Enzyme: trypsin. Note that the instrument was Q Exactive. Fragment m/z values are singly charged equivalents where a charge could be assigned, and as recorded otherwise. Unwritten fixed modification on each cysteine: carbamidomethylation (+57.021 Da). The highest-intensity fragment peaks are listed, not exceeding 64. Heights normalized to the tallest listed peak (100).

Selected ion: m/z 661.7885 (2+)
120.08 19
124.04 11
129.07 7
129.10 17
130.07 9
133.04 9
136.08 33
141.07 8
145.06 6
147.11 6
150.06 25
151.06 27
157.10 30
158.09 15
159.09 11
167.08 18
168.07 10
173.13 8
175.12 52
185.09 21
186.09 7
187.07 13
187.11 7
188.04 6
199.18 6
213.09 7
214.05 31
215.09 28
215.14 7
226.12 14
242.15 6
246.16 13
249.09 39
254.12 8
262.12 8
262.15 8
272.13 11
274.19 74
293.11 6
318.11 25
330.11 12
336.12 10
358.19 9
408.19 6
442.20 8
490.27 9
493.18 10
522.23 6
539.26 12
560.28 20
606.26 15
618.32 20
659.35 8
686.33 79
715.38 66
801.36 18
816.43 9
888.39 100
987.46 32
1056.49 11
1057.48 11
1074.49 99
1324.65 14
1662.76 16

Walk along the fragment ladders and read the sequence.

The precursor sits at m/z 661.7885 with charge 2+, so the neutral mass is 1321.562 Da.

From the C-terminus, the y series, with water plus one proton (19.018) as its origin:
y1 175.12: +156.10 = R
y2 262.15: +87.03 = S
y4 539.26: +277.11 = a gap consistent with N + Y
y5 686.33: +147.07 = F
y6 801.36: +115.03 = D
y7 888.39: +87.03 = S
y8 987.46: +99.07 = V
y9 1074.49: +87.03 = S
The last y ion falls 248.08 short of MH+, which corresponds to a gap consistent with M(+15.99) + T

b series read N-terminus first; origin at a proton (1.007):
b2 249.09: +248.08 = a gap consistent with M(+15.99) + T
b3 336.12: +87.03 = S

What the steps support is (248.08 Da)SVSDF(277.11 Da)SR; they leave the rest open.

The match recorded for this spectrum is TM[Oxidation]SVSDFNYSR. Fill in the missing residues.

248.08: TM[Oxidation], 248.083 by calculation
277.11: NY, 277.106 by calculation
The peptide's calculated mass is 1321.561 Da.

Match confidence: confident
Interpreted peaks: 120.08 [Imm-F]; 136.08 [Imm-Y]; 158.09 [y1-NH3]; 175.12 [y1]; 185.09 [b2-CH4SO]; 187.11 [int(SV)]; 249.09 [b2]; 262.12 [int(FN)]; 262.15 [y2]; 272.13 [b3-CH4SO]; 318.11 [b3-H2O]; 336.12 [b3]; 408.19 [y3-NH3]; 522.23 [y4-NH3]; 539.26 [y4]; 686.33 [y5]; 801.36 [y6]; 888.39 [y7]; 987.46 [y8]; 1056.49 [y9-H2O]; 1074.49 [y9]